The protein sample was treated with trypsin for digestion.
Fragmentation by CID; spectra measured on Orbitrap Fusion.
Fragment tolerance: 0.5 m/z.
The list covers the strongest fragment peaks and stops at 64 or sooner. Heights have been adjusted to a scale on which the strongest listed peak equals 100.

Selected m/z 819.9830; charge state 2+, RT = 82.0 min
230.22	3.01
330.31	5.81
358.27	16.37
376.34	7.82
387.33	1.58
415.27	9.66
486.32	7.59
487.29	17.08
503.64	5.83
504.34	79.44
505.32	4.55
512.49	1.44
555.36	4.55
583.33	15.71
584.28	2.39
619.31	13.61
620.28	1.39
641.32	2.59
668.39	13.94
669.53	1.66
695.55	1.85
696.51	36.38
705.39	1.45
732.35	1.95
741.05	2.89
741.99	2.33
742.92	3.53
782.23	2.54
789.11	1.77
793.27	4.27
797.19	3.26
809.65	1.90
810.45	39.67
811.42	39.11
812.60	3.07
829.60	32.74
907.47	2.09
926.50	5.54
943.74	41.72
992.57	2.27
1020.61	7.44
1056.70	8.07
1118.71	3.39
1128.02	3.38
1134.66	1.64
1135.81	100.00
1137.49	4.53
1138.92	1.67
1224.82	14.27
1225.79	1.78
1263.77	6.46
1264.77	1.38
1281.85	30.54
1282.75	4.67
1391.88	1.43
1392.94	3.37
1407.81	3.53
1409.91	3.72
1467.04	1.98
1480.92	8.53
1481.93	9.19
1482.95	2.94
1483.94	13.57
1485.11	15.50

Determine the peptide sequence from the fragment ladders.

The precursor m/z of 819.9830 at charge 2+ translates to a neutral mass of 1637.951 Da.

y-ion ladder, read starting at the C-terminus, from H2O plus a proton (19.018):
y1 376.34: +357.32 = K(+229.16)
y2 504.34: +128.00 = Q
y3 619.31: +114.97 = D
y5 829.60: +210.29 = a gap that may be L/I + P (this step gives no order)
y6 943.74: +114.14 = N
y7 1056.70: +112.96 = L/I
y9 1224.82: +168.12 = a gap that may be A + P (this step gives no order)
y10 1281.85: +57.03 = G
Whole peptide (MH+) minus the last y ion: 357.11 = Q with the terminal +229.16

The b ladder begins at 1.007 (a proton) and is read from the N-terminus:
b1 358.27: +357.26 = Q with the terminal +229.16
b2 415.27: +57.00 = G
b4 583.33: +168.06 = a gap that may be A + P (this step gives no order)
b5 696.51: +113.18 = L/I
b6 810.45: +113.94 = N
b7 907.47: +97.02 = P
b8 1020.61: +113.14 = L/I
b9 1135.81: +115.20 = D
Between the last b ion and the whole peptide (MH+ - H2O): 485.14 = a gap that may be K(+229.16) + Q (this step gives no order)

What the steps support is (tmt)-QG(168.06 Da)LNPLDQK(tmt); they leave the rest open. L stands for leucine or isoleucine, which have the same mass.

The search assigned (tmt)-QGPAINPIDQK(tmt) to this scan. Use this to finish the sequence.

- PA: calculated 168.090, observed 168.06
The peptide's calculated mass is 1637.951 Da.

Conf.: 0.99
Annotation:
376.34 → y1
504.34 → y2
619.31 → y3
829.60 → y5
943.74 → y6
1056.70 → y7
1224.82 → y9
1281.85 → y10
358.27 → b1
415.27 → b2
583.33 → b4
696.51 → b5
810.45 → b6
907.47 → b7
1020.61 → b8
1135.81 → b9
486.32 → y2-18
487.29 → y2-17
926.50 → y6-17
1118.71 → b9-17
330.31 → a1
387.33 → a2
555.36 → a4
668.39 → a5
992.57 → a8
505.32 → y2 M+1
584.28 → b4 M+1
620.28 → y3 M+1
1225.79 → y9 M+1
1282.75 → y10 M+1